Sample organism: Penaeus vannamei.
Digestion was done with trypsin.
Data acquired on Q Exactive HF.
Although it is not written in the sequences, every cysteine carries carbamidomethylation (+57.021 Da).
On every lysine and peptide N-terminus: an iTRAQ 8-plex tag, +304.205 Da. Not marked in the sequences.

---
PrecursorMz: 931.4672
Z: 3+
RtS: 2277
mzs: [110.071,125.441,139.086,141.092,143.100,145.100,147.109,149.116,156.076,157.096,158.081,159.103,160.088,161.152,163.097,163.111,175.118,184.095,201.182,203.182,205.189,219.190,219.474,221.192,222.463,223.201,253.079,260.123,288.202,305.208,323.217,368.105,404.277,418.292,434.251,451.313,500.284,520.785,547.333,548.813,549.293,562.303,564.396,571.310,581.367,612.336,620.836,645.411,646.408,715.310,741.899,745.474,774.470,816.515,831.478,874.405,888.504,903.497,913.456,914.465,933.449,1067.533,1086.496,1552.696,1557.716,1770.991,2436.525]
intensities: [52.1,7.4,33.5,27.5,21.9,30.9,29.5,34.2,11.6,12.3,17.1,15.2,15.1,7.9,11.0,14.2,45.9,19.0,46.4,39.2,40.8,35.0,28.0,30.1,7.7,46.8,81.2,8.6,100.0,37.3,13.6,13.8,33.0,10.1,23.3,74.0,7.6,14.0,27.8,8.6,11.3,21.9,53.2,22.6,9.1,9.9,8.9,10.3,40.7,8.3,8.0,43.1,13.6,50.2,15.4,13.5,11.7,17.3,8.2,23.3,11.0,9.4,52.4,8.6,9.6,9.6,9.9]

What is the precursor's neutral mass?
2791.380 Da, found by subtracting 1.00728 from the m/z and multiplying the difference by 3.

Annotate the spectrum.
y1 +R = 175.12; y2 +L = 288.20; y4 +PD = 500.28; y7 +NEM = 874.41; y9 +PD = 1086.50; y13 = 1552.70; b1 +V = 404.28; b3 +QI = 645.41; b4 +E = 774.47; b5 +E = 903.50; b6^2 +H = 520.79; b7^2 +T = 571.31; b8^2 +V = 620.84; b10^2 +IE = 741.90; b7-H2O^2 = 562.30; b8-NH3^2 = 612.34; Imm-H = 110.07

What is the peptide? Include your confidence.
VQIEEHTVIESHPDNEMPDLR
Est. probability: 99%

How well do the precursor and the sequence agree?
The calculated m/z comes out at 931.4657, for an error of +1.6 ppm.